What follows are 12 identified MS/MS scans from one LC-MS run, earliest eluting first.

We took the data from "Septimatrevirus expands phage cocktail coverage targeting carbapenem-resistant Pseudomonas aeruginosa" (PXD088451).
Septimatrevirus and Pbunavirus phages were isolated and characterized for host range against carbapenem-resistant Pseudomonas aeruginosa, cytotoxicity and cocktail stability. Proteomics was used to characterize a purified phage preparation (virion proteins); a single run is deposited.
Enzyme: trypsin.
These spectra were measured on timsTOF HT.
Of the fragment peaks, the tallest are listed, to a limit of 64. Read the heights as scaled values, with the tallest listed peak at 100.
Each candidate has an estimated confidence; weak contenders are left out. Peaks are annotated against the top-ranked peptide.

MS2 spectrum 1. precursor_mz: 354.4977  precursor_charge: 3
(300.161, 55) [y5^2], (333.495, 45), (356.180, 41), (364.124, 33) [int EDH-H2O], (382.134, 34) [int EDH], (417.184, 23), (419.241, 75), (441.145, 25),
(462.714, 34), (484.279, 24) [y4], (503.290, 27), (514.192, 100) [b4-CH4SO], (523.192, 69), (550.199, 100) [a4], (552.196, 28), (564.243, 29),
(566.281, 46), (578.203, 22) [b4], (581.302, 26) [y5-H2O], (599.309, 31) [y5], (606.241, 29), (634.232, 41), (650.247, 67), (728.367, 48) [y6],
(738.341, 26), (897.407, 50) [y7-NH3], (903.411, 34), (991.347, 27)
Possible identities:
1. M[Oxidation]WEDHLSK (0.85)
Chemical formula: C46H68N12O15S
Bond coverage: 3 of 7

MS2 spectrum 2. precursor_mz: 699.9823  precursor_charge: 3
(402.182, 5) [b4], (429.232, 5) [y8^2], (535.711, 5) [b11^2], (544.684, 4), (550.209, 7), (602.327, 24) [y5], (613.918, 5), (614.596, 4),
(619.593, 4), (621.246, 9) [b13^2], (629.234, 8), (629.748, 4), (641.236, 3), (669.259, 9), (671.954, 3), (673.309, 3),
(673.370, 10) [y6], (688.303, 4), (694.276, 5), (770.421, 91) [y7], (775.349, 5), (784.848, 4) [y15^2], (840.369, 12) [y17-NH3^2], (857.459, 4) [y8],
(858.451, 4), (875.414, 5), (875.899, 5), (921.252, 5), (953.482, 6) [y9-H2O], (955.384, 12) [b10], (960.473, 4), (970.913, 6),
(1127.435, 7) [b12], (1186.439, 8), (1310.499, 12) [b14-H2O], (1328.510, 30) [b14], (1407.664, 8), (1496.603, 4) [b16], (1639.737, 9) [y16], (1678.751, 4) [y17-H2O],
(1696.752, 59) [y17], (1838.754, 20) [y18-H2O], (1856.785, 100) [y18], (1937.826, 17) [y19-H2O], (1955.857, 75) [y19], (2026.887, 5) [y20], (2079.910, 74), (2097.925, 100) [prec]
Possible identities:
1. AAVC[Carbamidomethyl]GAC[Carbamidomethyl]HGADGNSPAPNFPK (0.99)
Chemical formula: C87H132N28O29S2
Bond coverage: 13 of 20

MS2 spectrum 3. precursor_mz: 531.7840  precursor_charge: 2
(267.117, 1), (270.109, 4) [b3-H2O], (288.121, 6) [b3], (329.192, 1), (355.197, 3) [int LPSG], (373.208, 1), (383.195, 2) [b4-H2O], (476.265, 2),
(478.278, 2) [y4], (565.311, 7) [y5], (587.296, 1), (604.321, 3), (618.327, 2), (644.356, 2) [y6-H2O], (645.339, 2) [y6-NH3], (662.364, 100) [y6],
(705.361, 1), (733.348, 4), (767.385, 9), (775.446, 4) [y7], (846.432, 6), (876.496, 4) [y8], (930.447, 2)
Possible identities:
1. ADTLPSGFVR (0.99)
Chemical formula: C47H75N13O15
Bond coverage: 5 of 9

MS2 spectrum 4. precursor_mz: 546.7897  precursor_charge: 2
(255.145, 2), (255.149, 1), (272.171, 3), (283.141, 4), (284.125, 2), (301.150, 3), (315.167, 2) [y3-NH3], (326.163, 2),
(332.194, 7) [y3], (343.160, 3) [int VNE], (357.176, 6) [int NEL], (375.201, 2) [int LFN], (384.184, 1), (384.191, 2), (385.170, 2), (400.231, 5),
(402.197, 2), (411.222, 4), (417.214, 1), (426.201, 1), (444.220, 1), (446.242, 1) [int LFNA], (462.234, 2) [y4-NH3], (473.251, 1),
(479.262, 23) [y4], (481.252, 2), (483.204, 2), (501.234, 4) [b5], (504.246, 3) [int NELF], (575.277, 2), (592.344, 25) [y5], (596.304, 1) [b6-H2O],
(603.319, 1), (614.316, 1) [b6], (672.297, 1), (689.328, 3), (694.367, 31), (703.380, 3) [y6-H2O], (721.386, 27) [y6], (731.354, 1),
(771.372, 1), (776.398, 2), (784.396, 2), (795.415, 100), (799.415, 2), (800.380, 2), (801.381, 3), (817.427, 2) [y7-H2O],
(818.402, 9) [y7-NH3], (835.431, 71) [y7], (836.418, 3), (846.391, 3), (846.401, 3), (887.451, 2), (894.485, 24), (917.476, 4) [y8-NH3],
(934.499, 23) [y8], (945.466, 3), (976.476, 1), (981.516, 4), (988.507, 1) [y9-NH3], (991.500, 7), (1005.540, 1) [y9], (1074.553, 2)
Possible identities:
1. SAVNELFNAK (0.99)
Chemical formula: C48H77N13O16
Bond coverage: 7 of 9

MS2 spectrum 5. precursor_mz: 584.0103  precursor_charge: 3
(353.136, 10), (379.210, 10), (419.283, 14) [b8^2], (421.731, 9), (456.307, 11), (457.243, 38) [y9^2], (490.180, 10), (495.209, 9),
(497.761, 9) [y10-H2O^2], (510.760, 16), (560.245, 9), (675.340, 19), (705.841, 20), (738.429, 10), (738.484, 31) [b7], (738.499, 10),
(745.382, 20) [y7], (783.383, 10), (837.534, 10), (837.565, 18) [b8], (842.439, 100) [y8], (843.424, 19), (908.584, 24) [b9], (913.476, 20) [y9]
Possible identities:
1. KLGNVLLVAPADEIAAR (0.90)
Chemical formula: C78H136N22O23
Bond coverage: 4 of 16

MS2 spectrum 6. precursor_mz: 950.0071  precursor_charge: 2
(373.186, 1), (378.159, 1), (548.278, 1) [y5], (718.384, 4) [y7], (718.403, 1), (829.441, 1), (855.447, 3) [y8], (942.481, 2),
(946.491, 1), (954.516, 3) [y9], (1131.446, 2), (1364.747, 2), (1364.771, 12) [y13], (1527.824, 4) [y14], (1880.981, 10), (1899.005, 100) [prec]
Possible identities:
1. ELEYPLTVVHGLANSTR (0.90)
Chemical formula: C84H135N23O27
Bond coverage: 6 of 16

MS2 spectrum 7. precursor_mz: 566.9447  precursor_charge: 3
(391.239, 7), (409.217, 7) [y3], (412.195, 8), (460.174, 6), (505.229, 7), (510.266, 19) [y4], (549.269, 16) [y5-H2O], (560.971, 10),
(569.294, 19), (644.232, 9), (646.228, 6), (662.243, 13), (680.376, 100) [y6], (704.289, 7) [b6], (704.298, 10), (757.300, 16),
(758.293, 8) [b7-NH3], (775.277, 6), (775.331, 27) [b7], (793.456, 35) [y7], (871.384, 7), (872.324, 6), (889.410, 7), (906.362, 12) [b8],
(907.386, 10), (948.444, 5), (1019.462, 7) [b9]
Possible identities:
1. LSNEEMAMLIGTSFR (0.90)
Chemical formula: C72H119N19O24S2
Bond coverage: 6 of 14

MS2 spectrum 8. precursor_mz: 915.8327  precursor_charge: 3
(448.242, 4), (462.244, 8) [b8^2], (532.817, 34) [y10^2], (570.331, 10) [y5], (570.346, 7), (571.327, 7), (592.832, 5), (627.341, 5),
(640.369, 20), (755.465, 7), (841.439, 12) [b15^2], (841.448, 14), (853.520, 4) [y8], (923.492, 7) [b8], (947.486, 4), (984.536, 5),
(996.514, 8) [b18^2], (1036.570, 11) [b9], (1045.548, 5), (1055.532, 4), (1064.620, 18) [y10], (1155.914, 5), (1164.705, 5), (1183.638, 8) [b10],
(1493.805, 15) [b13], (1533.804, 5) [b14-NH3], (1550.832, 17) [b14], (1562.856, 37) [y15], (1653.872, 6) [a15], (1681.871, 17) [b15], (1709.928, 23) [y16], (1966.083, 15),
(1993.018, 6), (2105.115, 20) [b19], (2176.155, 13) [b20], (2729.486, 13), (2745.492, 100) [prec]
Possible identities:
1. RPWGVNNVIFPNVGMPNVLAPLQGR (0.90)
Chemical formula: C125H197N37O31S
Bond coverage: 10 of 24

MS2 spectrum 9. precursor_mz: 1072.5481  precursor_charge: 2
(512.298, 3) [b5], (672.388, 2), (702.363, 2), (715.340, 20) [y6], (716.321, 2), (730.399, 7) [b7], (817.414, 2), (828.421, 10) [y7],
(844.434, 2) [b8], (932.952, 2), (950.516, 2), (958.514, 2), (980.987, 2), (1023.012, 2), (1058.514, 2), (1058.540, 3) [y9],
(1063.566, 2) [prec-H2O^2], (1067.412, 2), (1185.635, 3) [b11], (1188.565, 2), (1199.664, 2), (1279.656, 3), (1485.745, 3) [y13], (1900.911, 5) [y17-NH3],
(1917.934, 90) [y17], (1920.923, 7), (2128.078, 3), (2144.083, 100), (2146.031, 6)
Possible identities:
1. LLPGMFANLEVMLPGEEQR (0.99)
Chemical formula: C95H154N24O28S2
Bond coverage: 9 of 18

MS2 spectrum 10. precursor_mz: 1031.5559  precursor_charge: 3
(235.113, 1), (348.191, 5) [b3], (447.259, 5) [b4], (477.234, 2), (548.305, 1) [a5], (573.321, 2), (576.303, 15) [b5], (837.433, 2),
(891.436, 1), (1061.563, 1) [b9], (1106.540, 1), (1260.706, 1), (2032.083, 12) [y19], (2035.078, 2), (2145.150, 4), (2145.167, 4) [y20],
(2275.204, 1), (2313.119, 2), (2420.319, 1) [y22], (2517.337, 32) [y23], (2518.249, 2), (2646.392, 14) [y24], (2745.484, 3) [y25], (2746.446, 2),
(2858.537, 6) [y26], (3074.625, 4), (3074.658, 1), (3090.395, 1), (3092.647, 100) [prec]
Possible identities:
1. SFLVEPFQIPSGSMKPTLEVGDFILVNK (0.90)
Chemical formula: C144H226N32O41S
Bond coverage: 7 of 27

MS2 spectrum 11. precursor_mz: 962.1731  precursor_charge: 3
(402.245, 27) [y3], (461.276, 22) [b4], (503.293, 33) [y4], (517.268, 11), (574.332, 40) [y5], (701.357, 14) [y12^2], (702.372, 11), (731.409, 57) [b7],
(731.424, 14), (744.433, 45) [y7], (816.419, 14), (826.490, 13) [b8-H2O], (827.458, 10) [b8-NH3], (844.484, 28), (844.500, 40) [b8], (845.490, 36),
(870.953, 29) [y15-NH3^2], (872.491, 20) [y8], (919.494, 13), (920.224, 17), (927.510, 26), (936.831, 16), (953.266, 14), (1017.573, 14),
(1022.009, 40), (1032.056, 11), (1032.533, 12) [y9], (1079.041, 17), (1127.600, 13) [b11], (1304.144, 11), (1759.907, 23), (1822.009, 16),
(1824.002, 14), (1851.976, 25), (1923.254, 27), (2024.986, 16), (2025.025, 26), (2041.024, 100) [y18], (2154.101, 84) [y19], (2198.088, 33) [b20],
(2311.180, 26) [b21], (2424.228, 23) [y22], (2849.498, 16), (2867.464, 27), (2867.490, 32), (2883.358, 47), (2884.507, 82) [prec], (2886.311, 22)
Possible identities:
1. FSLINGVLPDANLEQQLC[Carbamidomethyl]QGIATLNR (0.90)
Chemical formula: C125H206N36O40S
Bond coverage: 12 of 25

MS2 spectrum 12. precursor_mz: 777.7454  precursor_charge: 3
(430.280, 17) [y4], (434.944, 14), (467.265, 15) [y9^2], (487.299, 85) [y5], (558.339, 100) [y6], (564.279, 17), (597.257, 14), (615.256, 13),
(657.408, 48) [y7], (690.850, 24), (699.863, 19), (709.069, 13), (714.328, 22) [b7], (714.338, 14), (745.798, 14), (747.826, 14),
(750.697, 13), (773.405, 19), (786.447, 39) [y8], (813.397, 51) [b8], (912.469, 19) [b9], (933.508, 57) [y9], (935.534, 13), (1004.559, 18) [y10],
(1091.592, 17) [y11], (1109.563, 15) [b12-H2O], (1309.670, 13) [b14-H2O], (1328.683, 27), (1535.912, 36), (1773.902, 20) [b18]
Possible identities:
1. VEGEEGLVVGASLSAFEVAGAIAR (0.90)
Chemical formula: C102H167N27O35
Bond coverage: 11 of 23
Source protein: Baseplate protein J-like barrel domain-containing protein (A0A6M4B7M4)